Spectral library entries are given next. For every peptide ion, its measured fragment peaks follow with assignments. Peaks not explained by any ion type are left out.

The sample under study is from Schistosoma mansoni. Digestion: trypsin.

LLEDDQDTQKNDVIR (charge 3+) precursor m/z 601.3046
peak 175.119 644 y_1
peak 199.181 999 a_2
peak 215.139 117 int. LE-CO
peak 217.082 45 int. DT
peak 227.175 250 b_2
peak 243.134 76 int. LE
peak 244.094 64 int. DQ
peak 288.203 218 y_2
peak 387.271 379 y_3
peak 502.300 119 y_4
peak 616.341 423 y_5
peak 723.838 54 y_12++
peak 744.435 517 y_6
peak 855.474 65 y_7-NH3
peak 872.495 191 y_7
peak 973.546 390 y_8
peak 1088.569 429 y_9
Match probability: 0.99

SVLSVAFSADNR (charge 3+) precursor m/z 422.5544
peak 112.087 22 Imm-R-NH3
peak 120.081 999 Imm-F
peak 131.081 75 int. SA-CO
peak 143.118 24 int. VA-CO
peak 158.092 29 y_1-NH3
peak 159.077 35 int. SA
peak 159.113 743 a_2
peak 171.113 22 int. VA
peak 173.128 63 int. LS-CO
peak 175.119 112 y_1
peak 183.113 61 int. LS-H2O
peak 187.108 272 b_2
peak 191.118 39 int. AF-CO
peak 201.123 83 int. LS
peak 207.113 32 int. FS-CO
peak 219.113 18 int. AF
peak 235.108 26 int. FS
peak 240.135 34 int. SVA-H2O
peak 258.145 58 int. SVA
peak 272.135 118 y_2-NH3
peak 282.181 125 b_3-H2O
peak 289.162 630 y_2
peak 300.192 52 b_3
peak 369.213 120 b_4-H2O
peak 371.229 19 int. LSVA
peak 387.163 25 y_3-NH3
peak 387.225 25 b_4
peak 404.189 180 y_3
peak 468.283 51 b_5-H2O
peak 475.226 225 y_4
peak 539.320 21 b_6-H2O
peak 544.247 19 y_5-H2O
peak 545.235 22 y_5-NH3
peak 562.258 539 y_5
peak 691.313 46 y_6-H2O
peak 709.327 232 y_6
peak 762.355 89 y_7-H2O
peak 780.363 210 y_7
peak 879.434 34 y_8
peak 966.470 19 y_9
Match probability: 0.99

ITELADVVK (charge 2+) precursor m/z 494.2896
peak 72.082 137 Imm-V
peak 74.061 60 Imm-T
peak 84.045 41 Imm-E-H2O
peak 84.081 81 Imm-K-NH3
peak 86.097 999 Imm-L/I
peak 102.055 23 Imm-E
peak 129.102 121 y_1-H2O
peak 130.087 22 y_1-NH3
peak 147.113 83 y_1
peak 187.144 115 a_2
peak 197.129 74 b_2-H2O
peak 203.103 12 int. TE-CO
peak 215.140 71 b_2
peak 231.099 27 int. TE
peak 246.181 16 y_2
peak 286.140 24 int. ADV
peak 300.156 24 int. LAD
peak 326.173 16 b_3-H2O
peak 344.183 12 b_3
peak 345.251 17 y_3
peak 399.223 12 int. LADV
peak 429.199 20 int. ELAD
peak 460.279 15 y_4
peak 531.314 69 y_5
peak 644.403 20 y_6
peak 755.427 31 y_7-H2O
peak 773.440 52 y_7
peak 874.484 92 y_8
Match probability: 0.99

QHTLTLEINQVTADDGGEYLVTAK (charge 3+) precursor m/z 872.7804
peak 187.145 38 int. TL-CO
peak 200.140 57 y_2-H2O
peak 201.123 53 y_2-NH3
peak 215.139 56 int. TL
peak 218.150 61 y_2
peak 228.134 129 int. IN
peak 243.109 218 int. NQ
peak 243.135 39 int. LE
peak 248.115 48 b_2-H2O
peak 249.098 80 b_2-NH3
peak 266.125 73 b_2
peak 319.198 299 y_3
peak 350.147 80 b_3-NH3
peak 356.194 61 int. INQ
peak 367.174 41 b_3
peak 418.266 176 y_4
peak 463.230 53 b_4-NH3
peak 531.350 110 y_5
peak 563.293 65 b_5-H2O
peak 564.278 83 b_5-NH3
peak 581.304 76 b_5
peak 676.377 133 b_6-H2O
peak 694.410 138 y_6
peak 805.421 227 b_7-H2O
peak 806.409 352 b_7-NH3
peak 823.430 614 b_7
peak 880.475 102 y_8
peak 918.498 196 b_8-H2O
peak 936.516 233 b_8
peak 937.505 488 y_9
peak 1032.551 59 b_9-H2O
peak 1050.553 134 b_9
peak 1052.528 284 y_10
peak 1160.606 53 b_10-H2O
peak 1161.599 135 b_10-NH3
peak 1167.552 560 y_11
peak 1178.618 91 b_10
peak 1238.589 473 y_12
peak 1277.677 52 b_11
peak 1321.625 111 y_13-H2O
peak 1339.639 999 y_13
peak 1438.709 169 y_14
Match probability: 0.99